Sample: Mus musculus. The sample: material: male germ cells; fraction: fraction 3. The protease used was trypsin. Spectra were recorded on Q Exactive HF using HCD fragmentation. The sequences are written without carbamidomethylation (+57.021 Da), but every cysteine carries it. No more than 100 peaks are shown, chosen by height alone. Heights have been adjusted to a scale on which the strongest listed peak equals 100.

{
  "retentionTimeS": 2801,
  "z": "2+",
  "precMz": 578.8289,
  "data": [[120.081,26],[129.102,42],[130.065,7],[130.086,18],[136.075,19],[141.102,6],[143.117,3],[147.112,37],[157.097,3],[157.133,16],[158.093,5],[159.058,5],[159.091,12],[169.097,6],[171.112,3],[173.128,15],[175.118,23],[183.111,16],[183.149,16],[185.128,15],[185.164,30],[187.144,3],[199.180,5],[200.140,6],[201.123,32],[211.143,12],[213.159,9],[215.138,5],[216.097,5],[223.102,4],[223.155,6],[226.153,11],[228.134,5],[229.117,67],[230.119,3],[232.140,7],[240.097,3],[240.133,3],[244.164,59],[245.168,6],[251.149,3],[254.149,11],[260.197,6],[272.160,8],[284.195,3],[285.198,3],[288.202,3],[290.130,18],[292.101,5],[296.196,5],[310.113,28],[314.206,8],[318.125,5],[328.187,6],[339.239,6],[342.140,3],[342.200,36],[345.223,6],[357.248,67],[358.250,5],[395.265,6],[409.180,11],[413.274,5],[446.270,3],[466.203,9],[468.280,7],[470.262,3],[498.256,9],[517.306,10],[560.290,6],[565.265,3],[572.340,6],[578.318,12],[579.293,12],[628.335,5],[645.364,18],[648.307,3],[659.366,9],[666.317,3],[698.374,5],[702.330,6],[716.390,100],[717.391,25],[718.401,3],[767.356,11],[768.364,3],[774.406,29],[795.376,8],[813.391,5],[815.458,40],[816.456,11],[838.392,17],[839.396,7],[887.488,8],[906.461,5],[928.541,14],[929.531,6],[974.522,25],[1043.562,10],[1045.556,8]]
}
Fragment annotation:
ion	m/z
y1+ +K	147.112
y2+ +I	260.197
y3+ +P	357.248
y5+ +SQ	572.340
y6+ +S	659.366
y7+ +G	716.390
y8+ +V	815.458
y9+ +L	928.541
y10+ +D	1043.562
b2+ +LD	229.117
b3+ +L	342.200
y1-H2O+	129.102
y1-NH3+	130.086
y3-H2O+	339.239
y4-NH3+	468.280
y7-H2O+	698.374
a2+	201.123
a3+	314.206
DLV internal	328.187
b2+ M+1	230.119
y3+ M+1	358.250
y7+ M+1	717.391
y8+ M+1	816.456
Proposed peptide: LDLVGSSQPIK (99%)
Precursor mass error: -5.8 ppm
Explained intensity: 43%
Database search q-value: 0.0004
Source protein: Ubiquitin carboxyl-terminal hydrolase 24 (Usp24, B1AY13)
Organism: Mus musculus
Likely co-fragmented peptide: LASIEQATGIR, 2+, precursor 579.82. Ions: y1+ 175.118, b2+ 185.128, b3+ 272.160, y2+ 288.202, y3+ 345.223, y4+ 446.270, y5+ 517.306, y6+ 645.364, y7+ 774.406, y8+ 887.488, y9+ 974.522, y10+ 1045.556